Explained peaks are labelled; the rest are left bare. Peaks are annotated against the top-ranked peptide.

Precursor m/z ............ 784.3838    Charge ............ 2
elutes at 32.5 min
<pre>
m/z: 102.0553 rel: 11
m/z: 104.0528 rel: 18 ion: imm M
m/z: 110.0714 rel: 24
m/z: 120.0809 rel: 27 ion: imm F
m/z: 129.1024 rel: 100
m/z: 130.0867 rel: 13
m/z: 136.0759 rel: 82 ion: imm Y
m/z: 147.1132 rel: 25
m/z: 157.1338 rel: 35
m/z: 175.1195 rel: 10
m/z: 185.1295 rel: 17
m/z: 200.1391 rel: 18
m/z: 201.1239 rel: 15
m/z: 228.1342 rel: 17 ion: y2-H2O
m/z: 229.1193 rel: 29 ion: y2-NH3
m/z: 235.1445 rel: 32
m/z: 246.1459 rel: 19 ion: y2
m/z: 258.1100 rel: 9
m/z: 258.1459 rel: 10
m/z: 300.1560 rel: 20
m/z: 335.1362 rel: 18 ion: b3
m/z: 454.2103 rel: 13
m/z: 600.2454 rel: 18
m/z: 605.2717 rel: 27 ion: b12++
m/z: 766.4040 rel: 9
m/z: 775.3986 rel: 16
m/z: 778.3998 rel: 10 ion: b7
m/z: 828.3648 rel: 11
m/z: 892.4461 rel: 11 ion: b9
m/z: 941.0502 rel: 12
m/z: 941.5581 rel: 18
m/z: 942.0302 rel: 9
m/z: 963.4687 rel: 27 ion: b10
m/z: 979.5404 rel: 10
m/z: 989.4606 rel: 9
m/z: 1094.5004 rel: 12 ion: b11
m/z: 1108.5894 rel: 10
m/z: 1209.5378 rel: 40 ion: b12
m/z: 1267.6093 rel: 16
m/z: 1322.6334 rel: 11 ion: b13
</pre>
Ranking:
1. YGNFKPAGGAMDLNL - 99%
PTMs: none
Formula: C70H106N18O21S
Calculated monoisotopic mass: 1566.7501 Da
Mass error: +1.9 ppm
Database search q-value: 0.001
Species: Methanococcus maripaludis
Order not shown by the fragments: Y1-N3, F4-A7, N14-L15

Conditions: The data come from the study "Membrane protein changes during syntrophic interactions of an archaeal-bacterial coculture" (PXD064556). Species listed for the study: Nitratidesulfovibrio vulgaris str. Hildenborough and Methanococcus maripaludis S2. The sample: treatment: monoculture; material: whole cells; medium: CCMA medium, anaerobic, 37 °C; time: stationary phase. Enzyme used for proteolysis: trypsin. Instrument: Orbitrap Exploris 480, HCD.